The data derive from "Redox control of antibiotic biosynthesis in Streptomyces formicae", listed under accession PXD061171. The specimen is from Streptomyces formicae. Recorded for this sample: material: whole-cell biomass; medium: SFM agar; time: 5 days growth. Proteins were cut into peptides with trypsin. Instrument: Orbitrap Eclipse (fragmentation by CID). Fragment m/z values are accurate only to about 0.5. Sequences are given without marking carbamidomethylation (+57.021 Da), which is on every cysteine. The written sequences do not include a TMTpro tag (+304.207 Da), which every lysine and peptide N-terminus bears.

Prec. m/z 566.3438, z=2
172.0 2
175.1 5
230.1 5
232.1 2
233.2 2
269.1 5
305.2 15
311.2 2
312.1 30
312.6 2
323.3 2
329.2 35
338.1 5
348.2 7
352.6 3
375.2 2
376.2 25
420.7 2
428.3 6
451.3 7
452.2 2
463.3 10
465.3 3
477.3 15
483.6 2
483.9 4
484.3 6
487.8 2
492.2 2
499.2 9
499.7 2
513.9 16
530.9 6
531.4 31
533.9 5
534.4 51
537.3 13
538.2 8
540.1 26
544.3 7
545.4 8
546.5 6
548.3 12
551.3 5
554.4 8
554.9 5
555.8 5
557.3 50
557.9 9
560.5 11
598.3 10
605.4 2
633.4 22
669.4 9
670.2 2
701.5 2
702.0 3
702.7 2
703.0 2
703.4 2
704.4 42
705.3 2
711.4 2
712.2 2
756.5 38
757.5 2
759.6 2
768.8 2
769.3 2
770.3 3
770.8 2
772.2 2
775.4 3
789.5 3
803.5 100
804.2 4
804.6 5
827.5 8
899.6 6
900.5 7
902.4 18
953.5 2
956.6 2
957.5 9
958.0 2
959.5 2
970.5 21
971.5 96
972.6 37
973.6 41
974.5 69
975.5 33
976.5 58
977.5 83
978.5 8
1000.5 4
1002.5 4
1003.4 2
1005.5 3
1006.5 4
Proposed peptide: ASAVAVPGR (99%)
Modified residues: only the fixed ones
Elemental formula: C43[13C]7H87N13[15N]2O14
Theoretical neutral mass: 1130.6732 Da
Precursor error: -0.2 ppm
Backbone bonds with an ion: 8 of 8
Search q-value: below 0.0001
Organism: Streptomyces formicae
Precursor neutral mass: 1130.673 Da
Order taken from the database: none
Fragment matches:
b6 803.5
b3 534.4
precursor-H2O(2+) 557.3
b5 704.4
y8 756.5
y3 329.2
b1 376.2
b4 633.4
b2 463.3
y6 598.3
b8 957.5
y5 499.2
y7 669.4
b7 900.5
a1 348.2
y4 428.3
y1 175.1
b5 M+1 705.3
y8 M+1 757.5
y2 232.1
y7 M+1 670.2